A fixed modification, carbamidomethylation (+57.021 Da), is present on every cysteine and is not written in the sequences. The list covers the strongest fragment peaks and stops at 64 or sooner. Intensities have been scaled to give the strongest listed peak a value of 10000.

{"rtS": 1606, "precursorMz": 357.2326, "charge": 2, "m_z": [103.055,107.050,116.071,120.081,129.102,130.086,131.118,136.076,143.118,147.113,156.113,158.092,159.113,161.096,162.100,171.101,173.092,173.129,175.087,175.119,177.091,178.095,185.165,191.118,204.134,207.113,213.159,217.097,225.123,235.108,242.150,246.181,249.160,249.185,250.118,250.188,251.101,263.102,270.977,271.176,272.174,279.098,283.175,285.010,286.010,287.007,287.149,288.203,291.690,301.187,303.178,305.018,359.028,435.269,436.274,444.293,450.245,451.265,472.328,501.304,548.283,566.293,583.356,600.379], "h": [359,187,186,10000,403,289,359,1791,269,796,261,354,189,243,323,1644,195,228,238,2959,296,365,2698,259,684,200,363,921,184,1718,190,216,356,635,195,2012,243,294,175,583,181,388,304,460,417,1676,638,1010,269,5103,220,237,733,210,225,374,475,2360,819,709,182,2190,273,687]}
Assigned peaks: 147.113 y(1)+ +K | 204.134 y(2)+ +G | 301.187 y(3)+ +P | 501.304 y(5)+ +SL | 600.379 y(6)+ +V | 213.159 b(2)+ +LV | 129.102 y(1)-H2O+ | 130.086 y(1)-NH3+ | 283.175 y(3)-H2O+ | 242.150 y(5)-H2O++ | 185.165 a(2)+
Best hit: LVSLPGK (secure, 99%)
Modifications: none
Monoisotopic mass: 712.4483 Da
Mass error: +3.2 ppm
Share of listed intensity explained: 23%
Bond coverage: 5 of 6
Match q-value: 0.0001
From protein: Deleted in lung and esophageal cancer protein 1 Ig-like domain-containing protein (CHLRE_06g296850v5, A0A2K3DQM4)
Position in protein: 796-802
Neutral mass: 712.451 Da
Residues the ladder does not order: S3-L4

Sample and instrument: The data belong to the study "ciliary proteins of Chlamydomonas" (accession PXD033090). Sample from Chlamydomonas reinhardtii. Experimental condition: strain: 21gr (CC-1690, mt+); genotype: wild type; material: cilia. Digestion protease: trypsin. Spectra from Q Exactive HF, fragmentation method HCD.